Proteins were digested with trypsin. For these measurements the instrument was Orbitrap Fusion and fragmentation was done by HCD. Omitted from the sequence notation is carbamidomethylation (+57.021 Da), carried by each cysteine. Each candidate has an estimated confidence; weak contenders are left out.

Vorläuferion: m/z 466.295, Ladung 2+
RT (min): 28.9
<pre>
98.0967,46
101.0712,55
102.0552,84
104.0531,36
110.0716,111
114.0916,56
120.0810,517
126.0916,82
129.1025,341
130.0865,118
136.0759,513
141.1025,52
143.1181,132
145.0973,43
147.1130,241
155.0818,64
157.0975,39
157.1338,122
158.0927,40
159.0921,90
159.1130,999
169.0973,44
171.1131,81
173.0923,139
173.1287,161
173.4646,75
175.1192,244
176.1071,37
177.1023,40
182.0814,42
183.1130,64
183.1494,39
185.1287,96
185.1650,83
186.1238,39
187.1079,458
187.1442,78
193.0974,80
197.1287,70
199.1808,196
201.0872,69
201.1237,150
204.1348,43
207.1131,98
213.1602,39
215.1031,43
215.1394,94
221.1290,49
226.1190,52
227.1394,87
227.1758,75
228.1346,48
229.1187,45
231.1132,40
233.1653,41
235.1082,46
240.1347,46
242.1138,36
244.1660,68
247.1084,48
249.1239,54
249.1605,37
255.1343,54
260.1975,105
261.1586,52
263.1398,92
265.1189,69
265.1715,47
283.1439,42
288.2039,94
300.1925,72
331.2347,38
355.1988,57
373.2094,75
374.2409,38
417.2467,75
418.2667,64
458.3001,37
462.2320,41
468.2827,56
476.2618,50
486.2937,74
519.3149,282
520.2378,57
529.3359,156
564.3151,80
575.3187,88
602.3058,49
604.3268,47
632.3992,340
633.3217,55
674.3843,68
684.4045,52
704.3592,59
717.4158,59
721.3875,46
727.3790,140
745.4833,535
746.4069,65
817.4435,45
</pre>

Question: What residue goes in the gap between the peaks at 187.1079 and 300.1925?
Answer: Delta = 113.0846; match: leucine or isoleucine (L/I) (residue mass 113.0841).

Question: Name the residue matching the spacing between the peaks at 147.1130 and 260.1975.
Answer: The gap amounts to 113.0845; the matching residue is leucine or isoleucine (L/I) at residue mass 113.0841.

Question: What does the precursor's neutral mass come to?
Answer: The neutral mass is 930.575 Da, from (m/z − 1.00728) × 2.

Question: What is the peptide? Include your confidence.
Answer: SVILTSAIK
Confidence: high, 99%

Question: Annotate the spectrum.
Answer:
mz,ion
129.1025,y_1-H2O
130.0865,y_1-NH3
147.1130,y_1
159.1130,a_2
169.0973,b_2-H2O
187.1079,b_2
201.1237,y_4-NH3++
260.1975,y_2
300.1925,b_3
331.2347,y_3
373.2094,int LTSA
418.2667,y_4
519.3149,y_5
632.3992,y_6
745.4833,y_7

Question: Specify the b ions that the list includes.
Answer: b2 and b3.

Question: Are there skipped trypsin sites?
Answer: No site was missed.

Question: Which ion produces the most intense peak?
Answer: mz=159.1130; ion=a_2; description=the first 2 residues (SV), charge 1+, minus CO

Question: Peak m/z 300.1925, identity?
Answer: Ion: b_3. m/z: 300.1925. Corresponds to the first 3 residues (SVI), charge 1+.